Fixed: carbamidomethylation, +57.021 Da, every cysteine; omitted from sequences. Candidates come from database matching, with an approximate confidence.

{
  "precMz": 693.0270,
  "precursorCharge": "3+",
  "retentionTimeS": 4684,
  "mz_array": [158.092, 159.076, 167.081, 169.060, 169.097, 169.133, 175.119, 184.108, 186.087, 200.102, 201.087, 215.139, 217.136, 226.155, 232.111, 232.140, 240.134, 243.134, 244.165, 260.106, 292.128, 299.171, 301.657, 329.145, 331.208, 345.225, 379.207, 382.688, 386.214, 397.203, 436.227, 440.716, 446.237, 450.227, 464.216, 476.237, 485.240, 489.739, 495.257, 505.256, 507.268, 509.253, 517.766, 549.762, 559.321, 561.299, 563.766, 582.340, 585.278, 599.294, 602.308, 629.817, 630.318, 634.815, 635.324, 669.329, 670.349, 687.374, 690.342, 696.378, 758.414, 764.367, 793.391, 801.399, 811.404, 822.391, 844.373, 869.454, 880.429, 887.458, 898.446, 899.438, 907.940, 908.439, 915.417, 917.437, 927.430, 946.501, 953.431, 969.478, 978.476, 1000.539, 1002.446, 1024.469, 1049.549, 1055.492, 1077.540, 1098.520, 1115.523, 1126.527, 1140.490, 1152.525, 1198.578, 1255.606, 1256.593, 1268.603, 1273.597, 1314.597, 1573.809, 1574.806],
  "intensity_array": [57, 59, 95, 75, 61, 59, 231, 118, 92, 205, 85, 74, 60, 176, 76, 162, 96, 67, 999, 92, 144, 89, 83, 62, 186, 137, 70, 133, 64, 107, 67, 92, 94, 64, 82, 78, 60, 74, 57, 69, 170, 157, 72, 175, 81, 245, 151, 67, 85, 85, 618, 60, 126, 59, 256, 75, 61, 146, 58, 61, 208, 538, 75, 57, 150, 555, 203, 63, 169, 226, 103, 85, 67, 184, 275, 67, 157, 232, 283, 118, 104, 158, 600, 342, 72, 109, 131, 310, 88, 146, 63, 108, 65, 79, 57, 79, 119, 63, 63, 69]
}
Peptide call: ANPDRPAQGAVIEAQLDVGR
Est. probability: 0.90
Molecular formula: C87H145N29O30 | Calculated mass: 2076.0712 Da | Error: -5.8 ppm | Matched intensity: 17% | Cleavages seen: 11 of 19 | Protein: Translation initiation factor IF-2 (infB, Q5LWL4) | Position in protein: 503-522 | Species: Ruegeria pomeroyi | Stretches of unproven order: A1-N2, P3-A10
Annotated peaks: 946.50 y_18++ | 175.12 y_1 | 887.46 y_8 | 758.41 y_7 | 331.21 y_3 | 232.14 y_2 | 1000.54 y_9 | 687.37 y_6 | 1077.54 b_11 | 978.48 b_10 | 446.24 y_4 | 186.09 b_2 | 559.32 y_5 | 169.06 b_2-NH3 | 489.74 b_10++ | 1049.55 a_11 | 869.45 y_8-H2O | 670.35 y_6-NH3 | 158.09 a_2
Likely co-fragmented peptide: HGALGAQEYQAMGYPAAGMR [z=3] - 379.21 b_4 | 436.23 b_5 | 505.26 y_5 | 507.27 b_6 | 602.31 y_6 | 635.32 b_7 | 764.37 b_8 | 822.39 y_8 | 927.43 b_9 | 953.43 y_9 | 1024.47 y_10 | 1055.49 b_10 | 1126.53 b_11 | 1152.53 y_11

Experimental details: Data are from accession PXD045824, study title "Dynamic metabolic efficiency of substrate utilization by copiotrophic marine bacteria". Species listed for the study: Alteromonas macleodii and Ruegeria pomeroyi DSS-3. Protease used: trypsin. The mass spectrometer used for acquisition was Orbitrap Fusion.